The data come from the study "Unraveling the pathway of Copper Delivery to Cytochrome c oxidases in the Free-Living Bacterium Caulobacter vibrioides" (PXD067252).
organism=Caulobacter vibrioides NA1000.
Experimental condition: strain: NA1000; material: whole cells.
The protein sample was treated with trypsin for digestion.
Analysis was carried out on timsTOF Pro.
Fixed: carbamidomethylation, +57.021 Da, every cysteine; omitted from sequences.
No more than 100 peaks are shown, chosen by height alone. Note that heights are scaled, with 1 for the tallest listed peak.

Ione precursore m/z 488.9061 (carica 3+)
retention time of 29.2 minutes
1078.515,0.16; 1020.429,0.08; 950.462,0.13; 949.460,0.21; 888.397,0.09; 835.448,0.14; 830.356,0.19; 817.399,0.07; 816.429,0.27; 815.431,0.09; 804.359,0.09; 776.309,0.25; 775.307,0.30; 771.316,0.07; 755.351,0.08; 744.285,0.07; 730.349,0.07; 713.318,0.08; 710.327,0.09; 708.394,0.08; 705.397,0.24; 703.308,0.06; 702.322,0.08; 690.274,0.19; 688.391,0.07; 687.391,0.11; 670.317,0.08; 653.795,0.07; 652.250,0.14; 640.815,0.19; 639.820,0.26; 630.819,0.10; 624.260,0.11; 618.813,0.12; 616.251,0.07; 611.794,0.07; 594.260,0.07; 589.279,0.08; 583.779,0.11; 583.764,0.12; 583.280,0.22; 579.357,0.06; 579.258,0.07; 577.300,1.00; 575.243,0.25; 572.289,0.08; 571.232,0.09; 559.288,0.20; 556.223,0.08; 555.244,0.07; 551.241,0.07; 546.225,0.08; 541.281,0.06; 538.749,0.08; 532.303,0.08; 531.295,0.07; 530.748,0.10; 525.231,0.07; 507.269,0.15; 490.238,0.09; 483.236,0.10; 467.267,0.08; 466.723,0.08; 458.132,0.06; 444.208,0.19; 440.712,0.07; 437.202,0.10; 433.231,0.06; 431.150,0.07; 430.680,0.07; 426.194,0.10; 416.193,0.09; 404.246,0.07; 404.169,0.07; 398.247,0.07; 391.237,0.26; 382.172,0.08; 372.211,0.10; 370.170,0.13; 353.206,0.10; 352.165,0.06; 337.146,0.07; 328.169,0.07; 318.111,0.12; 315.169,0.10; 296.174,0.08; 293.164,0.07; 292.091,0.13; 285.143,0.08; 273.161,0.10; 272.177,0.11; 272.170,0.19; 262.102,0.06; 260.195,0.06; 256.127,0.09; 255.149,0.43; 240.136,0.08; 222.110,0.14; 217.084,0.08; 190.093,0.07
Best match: WISEDEKADMLK
Match confidence: 99%
Theoretical neutral mass: 1463.6966 Da
Precursor error: -0.1 ppm
Matched intensity: 37%
Bonds covered: 8 of 11
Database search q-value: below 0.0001
Species: Caulobacter vibrioides
Explained peaks:
  577.300 y5
  816.429 y7-H2O
  391.237 y3
  639.820 y11^2
  705.397 y6
  583.280 y10^2
  949.460 y8
  559.288 y5-H2O
  444.208 int DEKA
  1078.515 y9
  950.462 y8+i
  318.111 int ADM
  687.391 y6-H2O
  272.177 a2
  583.779 y10^2+i
  315.169 int KAD
  353.206 y6^2
  630.819 y11-H2O^2
  483.236 parent-NH3^3
  530.748 y9-H2O^2
  888.397 b7
  466.723 y8-NH3^2
  688.391 y6-H2O+i
  594.260 b10-H2O^2
  817.399 y7-NH3
  260.195 y2